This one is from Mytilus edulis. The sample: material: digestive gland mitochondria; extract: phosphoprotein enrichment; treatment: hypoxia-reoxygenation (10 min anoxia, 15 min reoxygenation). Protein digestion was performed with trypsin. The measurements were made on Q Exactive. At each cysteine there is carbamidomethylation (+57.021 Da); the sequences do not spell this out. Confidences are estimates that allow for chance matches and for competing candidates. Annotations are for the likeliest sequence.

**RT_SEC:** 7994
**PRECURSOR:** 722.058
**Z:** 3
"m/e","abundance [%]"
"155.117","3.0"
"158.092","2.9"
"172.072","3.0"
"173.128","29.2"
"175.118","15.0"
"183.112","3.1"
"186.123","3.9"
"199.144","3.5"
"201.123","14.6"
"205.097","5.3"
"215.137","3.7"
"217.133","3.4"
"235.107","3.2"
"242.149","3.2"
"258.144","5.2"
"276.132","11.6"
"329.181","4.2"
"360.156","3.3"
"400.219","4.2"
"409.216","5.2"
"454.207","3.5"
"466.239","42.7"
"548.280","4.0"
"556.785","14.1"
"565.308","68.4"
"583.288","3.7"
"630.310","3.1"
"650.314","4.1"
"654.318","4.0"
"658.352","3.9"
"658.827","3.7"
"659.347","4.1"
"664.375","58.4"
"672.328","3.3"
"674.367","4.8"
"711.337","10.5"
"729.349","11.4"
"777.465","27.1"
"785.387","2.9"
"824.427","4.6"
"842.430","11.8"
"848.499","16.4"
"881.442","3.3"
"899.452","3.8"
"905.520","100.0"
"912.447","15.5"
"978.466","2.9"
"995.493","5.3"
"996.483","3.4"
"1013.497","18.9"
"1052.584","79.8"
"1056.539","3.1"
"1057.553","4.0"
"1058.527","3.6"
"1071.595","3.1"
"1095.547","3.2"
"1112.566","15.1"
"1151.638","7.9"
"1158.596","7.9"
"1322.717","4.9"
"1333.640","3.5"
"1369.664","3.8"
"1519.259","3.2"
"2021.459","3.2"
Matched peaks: 175.12 y1, 409.22 y3, 466.24 y4, 565.31 y5, 664.38 y6, 777.47 y7, 848.50 y8, 905.52 y9, 1052.58 y10, 1322.72 y13, 201.12 b2, 258.14 b3, 329.18 b4, 400.22 b5, 672.33 b9, 729.35 b10, 842.43 b11, 899.45 b12, 1013.50 b13, 1112.57 b14, 158.09 y1-NH3, 548.28 y5-NH3, 183.11 b2-H2O, 654.32 b9-H2O, 711.34 b10-H2O, 824.43 b11-H2O, 881.44 b12-H2O, 995.49 b13-H2O, 1095.55 b14-NH3, 173.13 a2, 172.07 internal GN, 199.14 internal VV, 205.10 internal FG, 235.11 internal YA, 242.15 internal AGI, 276.13 internal FGA
Top hit: TVGAAGSGAGIGNVFGALVVGYAR
Chance of being right: 0.99
Mods: none; Formula: C96H154N28O29; Monoisotopic mass: 2163.1437 Da; Bonds covered: 18 of 23; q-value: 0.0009; Taxon: Mytilus edulis; Measured neutral mass: 2163.152 Da; Specificity: one end was not made by the enzyme